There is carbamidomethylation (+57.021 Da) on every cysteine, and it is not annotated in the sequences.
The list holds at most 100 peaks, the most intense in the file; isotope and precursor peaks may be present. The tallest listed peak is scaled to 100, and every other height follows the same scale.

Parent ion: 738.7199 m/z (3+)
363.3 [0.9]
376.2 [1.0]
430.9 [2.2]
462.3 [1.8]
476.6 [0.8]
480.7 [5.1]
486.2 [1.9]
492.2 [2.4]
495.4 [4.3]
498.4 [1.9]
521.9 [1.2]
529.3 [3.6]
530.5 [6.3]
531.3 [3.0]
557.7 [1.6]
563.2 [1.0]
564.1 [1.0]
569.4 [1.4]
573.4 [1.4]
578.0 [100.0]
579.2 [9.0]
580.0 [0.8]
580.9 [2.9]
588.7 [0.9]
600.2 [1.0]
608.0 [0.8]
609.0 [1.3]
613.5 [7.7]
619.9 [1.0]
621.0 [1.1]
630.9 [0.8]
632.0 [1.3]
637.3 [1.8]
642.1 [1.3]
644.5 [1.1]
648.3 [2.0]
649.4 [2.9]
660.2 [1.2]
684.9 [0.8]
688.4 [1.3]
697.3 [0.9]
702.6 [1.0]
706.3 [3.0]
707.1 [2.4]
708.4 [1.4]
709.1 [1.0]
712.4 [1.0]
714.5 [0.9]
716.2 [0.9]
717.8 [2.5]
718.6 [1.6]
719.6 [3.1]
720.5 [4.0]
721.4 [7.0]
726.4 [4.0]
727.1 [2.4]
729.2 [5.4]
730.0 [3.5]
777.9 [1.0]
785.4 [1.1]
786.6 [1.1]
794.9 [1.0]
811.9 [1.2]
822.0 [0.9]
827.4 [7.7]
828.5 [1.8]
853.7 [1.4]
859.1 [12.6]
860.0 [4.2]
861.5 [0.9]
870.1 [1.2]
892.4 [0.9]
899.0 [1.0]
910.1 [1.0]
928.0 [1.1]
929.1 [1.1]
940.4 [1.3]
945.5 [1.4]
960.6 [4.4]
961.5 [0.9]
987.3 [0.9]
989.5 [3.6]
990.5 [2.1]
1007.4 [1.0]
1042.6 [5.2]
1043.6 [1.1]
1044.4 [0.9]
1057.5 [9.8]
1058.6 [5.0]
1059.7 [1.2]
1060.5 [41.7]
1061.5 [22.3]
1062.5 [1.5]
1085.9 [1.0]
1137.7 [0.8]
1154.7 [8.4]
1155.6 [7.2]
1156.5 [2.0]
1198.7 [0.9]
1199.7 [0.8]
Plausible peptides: {"EPVATPPPAEAPPPPQPEPAPK": "highly likely"}
Mods: none
Chemical formula: C102H156N24O31
Calculated mass: 2213.1368 Da
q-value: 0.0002
Measured neutral mass: 2213.138 Da
Order not fixed by the main ion series: E1-T5, P6-E10, P14-K22
Interpreted peaks: 960.6 y9 | 1057.5 y10 | 529.3 y10 2+ | 1154.7 y11 | 578.0 y11 2+ | 613.5 y12 2+ | 859.1 y17 2+ | 989.5 b10 | 1060.5 b11 | 961.5 y9 13C | 990.5 b10 13C | 1058.6 y10 13C | 1061.5 b11 13C | 1155.6 y11 13C

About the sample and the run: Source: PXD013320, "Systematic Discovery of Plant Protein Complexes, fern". The origin of the sample is Ceratopteris richardii. Native protein complexes of fern (Ceratopteris richardii) frond extract were separated by size exclusion chromatography to profile co-fractionating proteins. Runs are consecutive fractions of a single separation, with no treatment comparison. The sample: run type: fraction series; material: frond extract; extract: native extract, size exclusion chromatography. Digestion of the proteins employed trypsin. Recorded on Orbitrap Fusion. Fragment masses are of low resolution, good to about 0.5 m/z.